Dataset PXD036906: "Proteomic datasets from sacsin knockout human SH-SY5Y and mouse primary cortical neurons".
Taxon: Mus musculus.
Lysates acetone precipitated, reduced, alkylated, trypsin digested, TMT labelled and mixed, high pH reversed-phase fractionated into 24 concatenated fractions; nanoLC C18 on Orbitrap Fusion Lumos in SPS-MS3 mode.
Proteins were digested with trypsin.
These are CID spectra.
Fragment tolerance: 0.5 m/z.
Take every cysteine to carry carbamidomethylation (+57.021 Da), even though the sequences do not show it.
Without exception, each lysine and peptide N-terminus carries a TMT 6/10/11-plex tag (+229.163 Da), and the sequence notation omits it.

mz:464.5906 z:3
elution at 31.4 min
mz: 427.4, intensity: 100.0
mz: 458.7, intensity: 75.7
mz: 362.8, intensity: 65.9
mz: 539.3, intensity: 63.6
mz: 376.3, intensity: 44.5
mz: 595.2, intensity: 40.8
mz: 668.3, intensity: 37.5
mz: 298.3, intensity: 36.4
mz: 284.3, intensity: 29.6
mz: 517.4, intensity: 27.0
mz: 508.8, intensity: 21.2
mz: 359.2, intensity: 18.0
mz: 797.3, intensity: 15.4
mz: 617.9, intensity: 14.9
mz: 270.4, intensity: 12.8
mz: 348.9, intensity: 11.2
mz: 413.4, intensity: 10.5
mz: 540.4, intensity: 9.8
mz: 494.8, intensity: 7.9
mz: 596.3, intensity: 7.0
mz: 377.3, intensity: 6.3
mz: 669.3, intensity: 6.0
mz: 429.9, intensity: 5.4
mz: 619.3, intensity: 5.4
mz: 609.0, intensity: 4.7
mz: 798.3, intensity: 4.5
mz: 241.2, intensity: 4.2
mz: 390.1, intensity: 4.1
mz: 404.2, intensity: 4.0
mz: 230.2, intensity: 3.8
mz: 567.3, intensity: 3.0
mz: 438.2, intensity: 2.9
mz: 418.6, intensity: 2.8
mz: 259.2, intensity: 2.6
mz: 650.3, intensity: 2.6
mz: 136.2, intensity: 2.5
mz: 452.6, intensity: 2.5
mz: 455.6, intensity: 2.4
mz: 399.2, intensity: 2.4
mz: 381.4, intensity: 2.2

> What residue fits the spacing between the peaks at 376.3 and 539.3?
A gap of 163.0 fits tyrosine (Y), residue mass 163.1.

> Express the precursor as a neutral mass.
The value is 1390.750 Da, the product of (m/z − 1.00728) and 3.

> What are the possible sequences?
1. EVHEEYK: 99%

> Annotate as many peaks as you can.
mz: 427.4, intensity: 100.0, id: b5++
mz: 458.7, intensity: 75.7, id: p-H2O+++
mz: 362.8, intensity: 65.9, id: b4++
mz: 539.3, intensity: 63.6, id: y2
mz: 376.3, intensity: 44.5, id: y1
mz: 595.2, intensity: 40.8, id: b3
mz: 668.3, intensity: 37.5, id: y3
mz: 298.3, intensity: 36.4, id: b3++
mz: 284.3, intensity: 29.6, id: ?
mz: 517.4, intensity: 27.0, id: y6++
mz: 508.8, intensity: 21.2, id: ?
mz: 359.2, intensity: 18.0, id: b1
mz: 797.3, intensity: 15.4, id: y4
mz: 617.9, intensity: 14.9, id: ?
mz: 270.4, intensity: 12.8, id: y2++
mz: 348.9, intensity: 11.2, id: ?
mz: 413.4, intensity: 10.5, id: ?
mz: 540.4, intensity: 9.8, id: y2 isotope
mz: 494.8, intensity: 7.9, id: ?
mz: 596.3, intensity: 7.0, id: b3 isotope
mz: 377.3, intensity: 6.3, id: y1 isotope
mz: 669.3, intensity: 6.0, id: y3 isotope
mz: 429.9, intensity: 5.4, id: ?
mz: 619.3, intensity: 5.4, id: ?
mz: 609.0, intensity: 4.7, id: ?
mz: 798.3, intensity: 4.5, id: y4 isotope
mz: 241.2, intensity: 4.2, id: ?
mz: 390.1, intensity: 4.1, id: ?
mz: 404.2, intensity: 4.0, id: ?
mz: 230.2, intensity: 3.8, id: ?
mz: 567.3, intensity: 3.0, id: a3
mz: 438.2, intensity: 2.9, id: ?
mz: 418.6, intensity: 2.8, id: ?
mz: 259.2, intensity: 2.6, id: ?
mz: 650.3, intensity: 2.6, id: y3-H2O
mz: 136.2, intensity: 2.5, id: immonium Y
mz: 452.6, intensity: 2.5, id: ?
mz: 455.6, intensity: 2.4, id: ?
mz: 399.2, intensity: 2.4, id: y4++
mz: 381.4, intensity: 2.2, id: ?

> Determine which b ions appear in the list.
b1, b3, b4 and b5.

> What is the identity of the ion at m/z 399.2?
m/z 399.2 corresponds to y4++, i.e. the last 4 residues (EEYK), charge 2+.

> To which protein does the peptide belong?
RNA-binding protein Ro60 (RO60, O08848), residues 208 to 214.

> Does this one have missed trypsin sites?
The peptide contains none.